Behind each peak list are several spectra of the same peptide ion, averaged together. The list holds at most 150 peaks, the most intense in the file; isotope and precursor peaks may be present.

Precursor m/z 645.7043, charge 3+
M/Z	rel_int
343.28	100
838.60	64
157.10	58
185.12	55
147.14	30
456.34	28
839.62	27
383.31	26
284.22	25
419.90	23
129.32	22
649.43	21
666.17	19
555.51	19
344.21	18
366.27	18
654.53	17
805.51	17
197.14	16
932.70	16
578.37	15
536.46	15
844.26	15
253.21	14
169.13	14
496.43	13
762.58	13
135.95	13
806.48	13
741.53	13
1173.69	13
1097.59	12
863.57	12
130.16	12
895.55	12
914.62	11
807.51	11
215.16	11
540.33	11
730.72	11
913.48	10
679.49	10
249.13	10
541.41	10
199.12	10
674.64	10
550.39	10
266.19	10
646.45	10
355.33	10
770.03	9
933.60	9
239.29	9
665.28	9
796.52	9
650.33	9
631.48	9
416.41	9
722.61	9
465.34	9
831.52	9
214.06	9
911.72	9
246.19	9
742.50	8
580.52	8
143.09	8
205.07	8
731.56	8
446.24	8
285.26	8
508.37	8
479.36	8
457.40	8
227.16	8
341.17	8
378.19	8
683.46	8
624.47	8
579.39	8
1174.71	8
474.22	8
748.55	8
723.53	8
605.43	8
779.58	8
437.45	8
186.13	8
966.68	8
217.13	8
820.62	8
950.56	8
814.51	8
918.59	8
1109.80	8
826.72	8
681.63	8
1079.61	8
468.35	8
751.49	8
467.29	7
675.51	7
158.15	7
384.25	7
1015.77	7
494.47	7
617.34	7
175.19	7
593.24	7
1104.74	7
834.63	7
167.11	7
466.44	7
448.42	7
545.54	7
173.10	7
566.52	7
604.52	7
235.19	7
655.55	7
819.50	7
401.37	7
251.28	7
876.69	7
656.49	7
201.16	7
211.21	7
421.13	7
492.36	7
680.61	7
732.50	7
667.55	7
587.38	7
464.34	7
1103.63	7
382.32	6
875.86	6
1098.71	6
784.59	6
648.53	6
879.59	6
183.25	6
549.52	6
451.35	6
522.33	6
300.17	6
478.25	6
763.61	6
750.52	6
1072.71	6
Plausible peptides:
1. LAVIDHITSM(ox)PSVVIPVK [99%]
PTMs: oxidation on M10
Chemical formula: C88H151N21O25S
Residues whose order the peaks leave open: D5-H6
Assigned peaks:
147.14 y1
157.10 a2
167.11 b2-H2O
185.12 b2
246.19 y2
266.19 b3-H2O
284.22 b3
343.28 y3
456.34 y4
457.40 y4 iso1
555.51 y5
587.38 y11^2
649.43 b6
650.33 b6 iso1
654.53 y6
655.55 y6 iso1
741.53 y7
762.58 b7
763.61 b7 iso1
770.03 y14^2
838.60 y8
839.62 y8 iso1
863.57 b8
911.72 y17^2
950.56 b9
1072.71 y10
1079.61 b10-H2O
1097.59 b10
1098.71 b10 iso1
1173.69 y11
1174.71 y11 iso1

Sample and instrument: Sample species: Zea mays. The spectra were recorded with HCD fragmentation. Low-resolution MS/MS; allow 0.5 m/z on fragment masses.